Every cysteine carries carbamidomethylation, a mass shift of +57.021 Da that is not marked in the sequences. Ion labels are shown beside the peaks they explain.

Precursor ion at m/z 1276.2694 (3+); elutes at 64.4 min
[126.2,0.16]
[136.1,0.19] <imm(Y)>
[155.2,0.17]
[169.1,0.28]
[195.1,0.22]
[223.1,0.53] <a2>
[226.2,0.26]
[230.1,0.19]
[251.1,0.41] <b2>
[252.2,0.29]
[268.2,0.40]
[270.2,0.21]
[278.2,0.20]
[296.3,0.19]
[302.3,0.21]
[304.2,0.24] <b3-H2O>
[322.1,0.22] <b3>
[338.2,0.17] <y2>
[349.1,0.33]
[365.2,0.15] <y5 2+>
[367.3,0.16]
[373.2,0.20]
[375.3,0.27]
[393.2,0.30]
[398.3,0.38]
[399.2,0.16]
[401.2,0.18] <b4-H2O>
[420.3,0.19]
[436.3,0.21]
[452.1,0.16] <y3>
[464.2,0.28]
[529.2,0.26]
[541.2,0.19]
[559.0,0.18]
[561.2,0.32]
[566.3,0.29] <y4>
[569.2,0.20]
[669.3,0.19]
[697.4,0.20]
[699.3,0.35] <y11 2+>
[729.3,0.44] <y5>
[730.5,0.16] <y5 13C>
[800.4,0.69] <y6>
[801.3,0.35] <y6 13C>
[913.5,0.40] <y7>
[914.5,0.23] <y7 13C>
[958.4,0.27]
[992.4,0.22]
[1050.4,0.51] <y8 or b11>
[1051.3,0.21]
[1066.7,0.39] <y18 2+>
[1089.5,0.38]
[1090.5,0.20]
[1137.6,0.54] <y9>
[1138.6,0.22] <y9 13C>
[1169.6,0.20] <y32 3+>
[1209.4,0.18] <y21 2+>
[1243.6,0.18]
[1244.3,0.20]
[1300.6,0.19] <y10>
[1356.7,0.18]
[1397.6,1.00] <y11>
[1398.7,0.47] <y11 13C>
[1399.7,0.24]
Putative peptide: SYAPPPTPAPATQMPSTPGFVGYNPYSHLAYNNYR (fairly high, 90%)
Modified residues: none
Calculated monoisotopic mass: 3825.7886 Da
Precursor error: -0.6 ppm
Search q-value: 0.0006
Observed mass: 3825.786 Da
Cleavage: one end was not made by the enzyme

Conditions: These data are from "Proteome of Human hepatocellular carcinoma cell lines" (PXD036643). Organism: Homo sapiens. Experimental condition: run type: fraction series; strain: HCCLM3; material: cultured cells; health: hepatocellular carcinoma; medium: DMEM with 10% fetal bovine serum; extract: whole-cell lysate tryptic peptides, high-pH reversed-phase fractionated; fraction: 1. Protease used: trypsin. Setup: Q Exactive HF, HCD. MS2 resolution: low (0.5 m/z tolerance).